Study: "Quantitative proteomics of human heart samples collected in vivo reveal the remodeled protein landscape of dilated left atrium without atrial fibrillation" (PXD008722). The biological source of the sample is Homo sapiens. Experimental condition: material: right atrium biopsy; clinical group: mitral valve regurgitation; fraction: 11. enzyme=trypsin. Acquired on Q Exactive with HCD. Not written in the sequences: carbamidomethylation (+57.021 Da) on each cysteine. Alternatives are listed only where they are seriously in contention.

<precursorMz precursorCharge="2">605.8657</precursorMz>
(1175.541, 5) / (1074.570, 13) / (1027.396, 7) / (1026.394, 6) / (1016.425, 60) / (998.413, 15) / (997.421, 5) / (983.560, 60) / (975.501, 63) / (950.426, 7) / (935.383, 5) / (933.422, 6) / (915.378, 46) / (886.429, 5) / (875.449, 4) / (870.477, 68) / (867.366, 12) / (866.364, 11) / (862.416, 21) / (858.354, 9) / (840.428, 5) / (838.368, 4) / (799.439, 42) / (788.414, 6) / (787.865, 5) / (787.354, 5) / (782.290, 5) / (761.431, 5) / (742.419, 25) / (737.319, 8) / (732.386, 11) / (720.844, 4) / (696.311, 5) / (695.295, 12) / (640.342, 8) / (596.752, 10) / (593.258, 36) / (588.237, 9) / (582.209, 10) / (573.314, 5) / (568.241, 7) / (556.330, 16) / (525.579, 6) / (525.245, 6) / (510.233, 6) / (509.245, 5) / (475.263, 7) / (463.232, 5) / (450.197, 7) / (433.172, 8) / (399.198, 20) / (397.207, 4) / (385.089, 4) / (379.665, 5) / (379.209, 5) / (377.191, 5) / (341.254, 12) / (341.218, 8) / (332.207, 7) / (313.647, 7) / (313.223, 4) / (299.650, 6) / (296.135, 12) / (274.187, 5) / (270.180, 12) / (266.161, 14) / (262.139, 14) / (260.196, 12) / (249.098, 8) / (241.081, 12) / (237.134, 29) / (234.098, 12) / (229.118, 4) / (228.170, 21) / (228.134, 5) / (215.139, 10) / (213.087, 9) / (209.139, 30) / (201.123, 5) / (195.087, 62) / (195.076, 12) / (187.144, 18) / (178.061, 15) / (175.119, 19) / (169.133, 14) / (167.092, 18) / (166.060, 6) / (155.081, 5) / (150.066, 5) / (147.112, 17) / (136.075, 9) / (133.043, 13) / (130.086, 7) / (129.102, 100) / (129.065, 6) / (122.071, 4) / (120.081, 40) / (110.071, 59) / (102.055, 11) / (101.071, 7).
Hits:
1. VKIAGPGLGSGVR (99%)
PTMs: none
Formula: C53H95N17O15
Calculated monoisotopic mass: 1209.7194 Da
Mass error: -2.1 ppm
Matched intensity: 19%
Bonds covered: 8 of 12
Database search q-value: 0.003
Taxon: Homo sapiens
Measured neutral mass: 1209.717 Da
Order not fixed by the main ion series: P6-L8, G9-G11
What each peak is: 175.119 y1, 228.170 b2, 274.187 y2, 341.254 b3, 475.263 y5, 556.330 y12++, 742.419 y8, 799.439 y9, 870.477 y10, 983.560 y11